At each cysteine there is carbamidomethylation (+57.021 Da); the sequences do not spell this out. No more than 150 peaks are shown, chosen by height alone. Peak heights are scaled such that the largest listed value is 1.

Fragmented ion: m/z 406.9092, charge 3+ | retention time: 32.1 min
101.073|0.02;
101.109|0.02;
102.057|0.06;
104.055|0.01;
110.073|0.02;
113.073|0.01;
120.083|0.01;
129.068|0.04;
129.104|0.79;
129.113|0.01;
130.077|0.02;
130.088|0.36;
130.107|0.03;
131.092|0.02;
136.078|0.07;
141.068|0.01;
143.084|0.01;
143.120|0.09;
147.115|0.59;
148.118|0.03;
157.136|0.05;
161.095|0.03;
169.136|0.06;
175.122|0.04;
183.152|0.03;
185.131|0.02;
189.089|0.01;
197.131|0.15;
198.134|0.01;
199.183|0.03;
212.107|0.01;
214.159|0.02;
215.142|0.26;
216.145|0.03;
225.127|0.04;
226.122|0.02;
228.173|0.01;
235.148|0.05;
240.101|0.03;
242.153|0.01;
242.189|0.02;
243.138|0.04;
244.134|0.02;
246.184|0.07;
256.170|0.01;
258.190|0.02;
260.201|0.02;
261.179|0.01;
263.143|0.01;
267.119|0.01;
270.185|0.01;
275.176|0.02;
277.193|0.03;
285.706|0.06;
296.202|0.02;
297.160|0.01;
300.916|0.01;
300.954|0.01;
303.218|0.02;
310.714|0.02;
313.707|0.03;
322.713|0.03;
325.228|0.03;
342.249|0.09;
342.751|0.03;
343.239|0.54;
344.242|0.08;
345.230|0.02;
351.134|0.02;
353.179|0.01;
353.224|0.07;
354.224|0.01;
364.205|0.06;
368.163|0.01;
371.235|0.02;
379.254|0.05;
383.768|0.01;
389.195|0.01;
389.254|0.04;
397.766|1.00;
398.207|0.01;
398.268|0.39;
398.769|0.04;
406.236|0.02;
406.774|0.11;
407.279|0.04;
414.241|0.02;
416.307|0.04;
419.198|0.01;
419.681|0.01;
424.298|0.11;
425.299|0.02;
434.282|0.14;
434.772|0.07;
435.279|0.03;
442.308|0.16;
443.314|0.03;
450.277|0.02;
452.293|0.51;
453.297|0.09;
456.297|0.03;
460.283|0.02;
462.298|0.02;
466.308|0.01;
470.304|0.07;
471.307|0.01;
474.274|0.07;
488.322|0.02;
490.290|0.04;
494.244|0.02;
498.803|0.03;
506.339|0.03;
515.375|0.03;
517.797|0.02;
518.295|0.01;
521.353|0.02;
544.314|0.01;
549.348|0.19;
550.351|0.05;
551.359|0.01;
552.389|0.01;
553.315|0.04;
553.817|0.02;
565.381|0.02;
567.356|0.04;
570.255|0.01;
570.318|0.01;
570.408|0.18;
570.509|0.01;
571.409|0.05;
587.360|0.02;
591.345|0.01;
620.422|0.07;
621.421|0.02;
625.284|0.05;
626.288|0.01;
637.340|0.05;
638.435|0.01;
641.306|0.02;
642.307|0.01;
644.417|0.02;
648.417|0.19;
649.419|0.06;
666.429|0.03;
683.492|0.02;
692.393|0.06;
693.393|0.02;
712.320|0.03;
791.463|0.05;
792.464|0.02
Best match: LADKVTETTLK 0.99
Modified residues: none
Elemental formula: C53H95N13O19
Calculated monoisotopic mass: 1217.6867 Da
Matched intensity: 31%
Bonds covered: 9 of 10
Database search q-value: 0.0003
Order not shown by the fragments: none
Ion assignments: y_1-H2O (129.104); y_1 (147.115); y_3-H2O (343.239); y_1-NH3 (130.088); y_3-H2O 13C (344.242); Imm-E (102.057); y_6 (692.393); y_7 (791.463); a_2 (157.136); y_10^2 (553.315); y_1 13C (148.118); y_8^2 (460.283); y_10^2 13C (553.817); y_9^2 (517.797); y_2 (260.201); y_1-NH3 13C (131.092); y_7 13C (792.464); Imm-K (101.109); y_4 (462.298); ADKV internal (414.241); y_6 13C (693.393); b_2 (185.131); y_2-H2O (242.189); y_9^2 13C (518.295); y_5 (591.345); y_10-H2O^2 (544.314)
Probable second peptide in the scan: ELKVPVK (2+), giving b_2 (243.138); y_2 (246.184); b_3 (371.235); y_4 (442.308); b_4 (470.304); b_5 (567.356); y_5 (570.408); b_6 (666.429); y_6 (683.492)

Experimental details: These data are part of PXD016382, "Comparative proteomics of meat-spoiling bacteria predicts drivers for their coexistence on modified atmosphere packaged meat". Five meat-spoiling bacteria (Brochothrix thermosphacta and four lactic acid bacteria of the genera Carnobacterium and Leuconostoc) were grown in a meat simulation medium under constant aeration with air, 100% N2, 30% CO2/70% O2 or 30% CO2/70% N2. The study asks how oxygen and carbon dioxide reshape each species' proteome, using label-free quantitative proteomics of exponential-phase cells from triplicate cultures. The sample: material: bacterial cells; medium: meat simulation medium; time: exponential growth phase. Proteins were digested with trypsin. Which instrument and fragmentation? Q Exactive HF-X and HCD.